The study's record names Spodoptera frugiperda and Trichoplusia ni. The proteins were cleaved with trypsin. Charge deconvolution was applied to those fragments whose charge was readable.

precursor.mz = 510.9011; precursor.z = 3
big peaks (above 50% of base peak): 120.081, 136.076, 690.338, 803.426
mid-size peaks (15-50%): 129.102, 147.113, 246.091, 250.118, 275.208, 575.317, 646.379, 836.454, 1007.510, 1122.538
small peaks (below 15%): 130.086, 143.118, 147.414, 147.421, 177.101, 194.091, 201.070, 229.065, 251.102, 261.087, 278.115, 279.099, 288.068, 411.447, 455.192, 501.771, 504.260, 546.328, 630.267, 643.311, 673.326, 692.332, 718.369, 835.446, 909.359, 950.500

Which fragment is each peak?
147.113 [y1+ +K], 275.208 [y2+ +K], 575.317 [y5+ +NAD], 690.338 [y6+ +D], 803.426 [y7+ +I], 950.500 [y8+ +F], 1007.510 [y9+ +G], 504.260 [y9++], 1122.538 [y10+ +D], 643.311 [y11++ +Y], 246.091 [b2+ +MN], 129.102 [y1-H2O+], 130.086 [y1-NH3+], 673.326 [y6-NH3+], 229.065 [b2-NH3+], 250.118 [NY-CO internal], 251.102 [YD-CO internal], 278.115 [NY internal], 279.099 [YD internal], 120.081 [imm F], 136.076 [imm Y]

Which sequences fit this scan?
MNYDGFIDNADKK, confident, 99%